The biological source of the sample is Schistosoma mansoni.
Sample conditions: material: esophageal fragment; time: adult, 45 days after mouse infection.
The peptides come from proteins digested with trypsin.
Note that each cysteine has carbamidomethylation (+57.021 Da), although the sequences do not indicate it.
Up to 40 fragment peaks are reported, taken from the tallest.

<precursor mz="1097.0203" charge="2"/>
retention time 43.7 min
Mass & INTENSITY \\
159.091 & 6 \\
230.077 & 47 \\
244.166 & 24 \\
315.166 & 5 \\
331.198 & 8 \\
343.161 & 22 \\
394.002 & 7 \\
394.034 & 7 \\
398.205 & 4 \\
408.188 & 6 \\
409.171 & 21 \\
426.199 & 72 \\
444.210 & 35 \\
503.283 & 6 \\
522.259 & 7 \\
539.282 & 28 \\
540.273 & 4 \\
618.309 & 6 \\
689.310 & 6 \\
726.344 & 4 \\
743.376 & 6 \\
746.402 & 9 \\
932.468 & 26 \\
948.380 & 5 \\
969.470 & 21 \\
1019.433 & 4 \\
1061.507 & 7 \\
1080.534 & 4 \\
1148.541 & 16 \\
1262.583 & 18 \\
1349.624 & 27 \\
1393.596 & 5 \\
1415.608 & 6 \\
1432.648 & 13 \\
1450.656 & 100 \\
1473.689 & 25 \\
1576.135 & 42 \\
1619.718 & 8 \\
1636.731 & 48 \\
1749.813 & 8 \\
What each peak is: W immonium at 159.091; b2 at 230.077; y2 at 244.166; a3 at 315.166; y3 at 331.198; b3 at 343.161; b4-H2O at 426.199; b4 at 444.210; y5 at 503.283; y10-H2O++ at 522.259; b5-H2O at 539.282; b5-NH3 at 540.273; y6 at 618.309; b6-NH3 at 726.344; b6 at 743.376; y7 at 746.402; y9 at 932.468; y10 at 1061.507; y11 at 1148.541; y12 at 1262.583; y13 at 1349.624; y14-H2O at 1432.648; y14 at 1450.656; y15-NH3 at 1619.718; y15 at 1636.731; y16 at 1749.813
Candidate: DNLTLWTSNSEGEKDTASPK (99%)
Mods: none | Calculated monoisotopic mass: 2192.0233 Da | Error: +1.2 ppm | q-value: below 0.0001 | Protein's organism: Schistosoma mansoni | Measured neutral mass: 2192.026 Da